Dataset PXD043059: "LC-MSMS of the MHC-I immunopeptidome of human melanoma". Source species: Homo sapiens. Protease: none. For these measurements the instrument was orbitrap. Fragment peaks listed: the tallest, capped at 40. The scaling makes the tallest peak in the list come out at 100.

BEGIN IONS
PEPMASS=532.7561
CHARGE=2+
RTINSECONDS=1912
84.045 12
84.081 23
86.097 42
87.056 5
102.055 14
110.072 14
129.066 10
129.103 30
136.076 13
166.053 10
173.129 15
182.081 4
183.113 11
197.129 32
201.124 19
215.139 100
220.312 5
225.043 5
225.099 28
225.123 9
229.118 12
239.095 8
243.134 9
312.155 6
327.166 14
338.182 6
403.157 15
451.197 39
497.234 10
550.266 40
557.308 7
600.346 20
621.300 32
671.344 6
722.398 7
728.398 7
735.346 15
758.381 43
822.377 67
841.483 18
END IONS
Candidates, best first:
- EISNAVREM(ox) - high
Formula: C42H73N13O17S | Mass error: +0.8 ppm | Backbone bonds with an ion: 6 of 8 | Taxon: Homo sapiens
Peak labels:
- imm. E-H2O, 84.045
- imm. L/I, 86.097
- imm. N, 87.056
- a1, 102.055
- y1, 166.053
- internal IS-CO, 173.129
- internal IS-H2O, 183.113
- internal IS, 201.124
- a2, 215.139
- b2-H2O, 225.123
- b2, 243.134
- b3-H2O, 312.155
- y3, 451.197
- b5-H2O, 497.234
- y4, 550.266
- y5-CH4SO, 557.308
- y5, 621.300
- y6-CH4SO, 671.344
- y6, 735.346
- y7-CH4SO, 758.381
- y7, 822.377